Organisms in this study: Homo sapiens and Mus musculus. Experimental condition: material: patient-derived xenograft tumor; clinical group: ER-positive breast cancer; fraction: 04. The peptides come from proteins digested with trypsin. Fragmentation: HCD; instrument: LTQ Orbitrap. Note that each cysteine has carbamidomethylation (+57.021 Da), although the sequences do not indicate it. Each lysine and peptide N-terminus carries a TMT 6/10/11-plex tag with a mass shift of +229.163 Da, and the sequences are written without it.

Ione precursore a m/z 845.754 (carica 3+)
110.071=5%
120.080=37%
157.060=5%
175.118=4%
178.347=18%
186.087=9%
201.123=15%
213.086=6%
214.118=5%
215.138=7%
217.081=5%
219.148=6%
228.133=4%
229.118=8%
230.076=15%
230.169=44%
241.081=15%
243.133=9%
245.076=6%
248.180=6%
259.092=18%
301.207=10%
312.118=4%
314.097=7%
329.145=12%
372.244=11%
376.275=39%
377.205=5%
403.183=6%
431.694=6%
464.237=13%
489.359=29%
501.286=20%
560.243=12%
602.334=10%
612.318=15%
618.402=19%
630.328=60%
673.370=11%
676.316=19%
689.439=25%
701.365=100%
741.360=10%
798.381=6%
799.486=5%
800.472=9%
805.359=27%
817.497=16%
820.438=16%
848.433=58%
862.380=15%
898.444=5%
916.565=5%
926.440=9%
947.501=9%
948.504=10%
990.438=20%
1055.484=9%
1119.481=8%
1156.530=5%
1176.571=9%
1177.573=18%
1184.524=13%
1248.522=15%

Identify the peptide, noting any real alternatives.
M[Oxidation]SPDEGQEELEEVQAELK (very high, 99%)

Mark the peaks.
230.17: whole tag
376.28: y1
489.36: y2
805.36: b5
689.44: y4
990.44: b7
676.32: b4
618.40: y3
817.50: y5
862.38: b6
1248.52: b9
612.32: b4-CH4SO
464.24: b2
1184.52: b9-CH4SO
329.15: internal QAE
741.36: b5-CH4SO
1055.48: b8-CH4SO
926.44: b7-CH4SO
800.47: y5-NH3
1119.48: b8
798.38: b6-CH4SO
916.57: y6
799.49: y5-H2O
377.21: b1